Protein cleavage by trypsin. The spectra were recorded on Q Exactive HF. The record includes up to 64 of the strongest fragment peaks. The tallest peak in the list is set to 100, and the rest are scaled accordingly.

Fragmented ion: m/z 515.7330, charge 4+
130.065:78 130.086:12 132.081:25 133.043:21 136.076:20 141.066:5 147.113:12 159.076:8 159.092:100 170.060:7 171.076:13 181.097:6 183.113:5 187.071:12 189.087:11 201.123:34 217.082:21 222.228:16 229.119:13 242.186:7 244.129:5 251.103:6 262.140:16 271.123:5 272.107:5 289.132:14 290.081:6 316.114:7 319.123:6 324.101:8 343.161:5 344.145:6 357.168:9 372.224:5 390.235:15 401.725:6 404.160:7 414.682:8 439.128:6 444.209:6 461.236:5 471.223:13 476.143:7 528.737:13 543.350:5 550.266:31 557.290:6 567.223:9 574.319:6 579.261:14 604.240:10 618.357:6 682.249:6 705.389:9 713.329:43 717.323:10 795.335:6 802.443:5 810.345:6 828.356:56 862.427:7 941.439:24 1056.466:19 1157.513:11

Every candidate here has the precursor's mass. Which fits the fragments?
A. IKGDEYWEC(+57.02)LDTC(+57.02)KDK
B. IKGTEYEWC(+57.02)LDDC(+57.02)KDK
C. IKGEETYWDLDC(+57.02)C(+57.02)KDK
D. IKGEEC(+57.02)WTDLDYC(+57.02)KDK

Candidate D.

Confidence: secure, 99%
What each peak is:
y1-NH3+: 130.09
Imm-C(cam): 133.04
Imm-Y: 136.08
y1+: 147.11
int(GE-CO): 159.08
Imm-W: 159.09
int(GE): 187.07
int(TD-CO): 189.09
int(DL-CO): 201.12
int(TD): 217.08
int(DL): 229.12
b2+: 242.19
y2-H2O+: 244.13
y2+: 262.14
int(C(+57.02)K): 289.13
int(EC(+57.02)): 290.08
int(GEE): 316.11
int(YC(+57.02)): 324.10
int(DLD): 344.15
y5++: 357.17
y3-H2O+: 372.22
y3+: 390.24
int(C(+57.02)KD): 404.16
y6++: 414.68
int(DYC(+57.02)): 439.13
int(KGEE): 444.21
y7++: 471.22
int(GEEC(+57.02)): 476.14
y8++: 528.74
y4+: 550.27
b5+: 557.29
int(DYC(+57.02)K): 567.22
y9++: 579.26
y5+: 713.33
b6+: 717.32
y6-H2O+: 810.35
y6+: 828.36
y7+: 941.44
y8+: 1056.47
y9+: 1157.51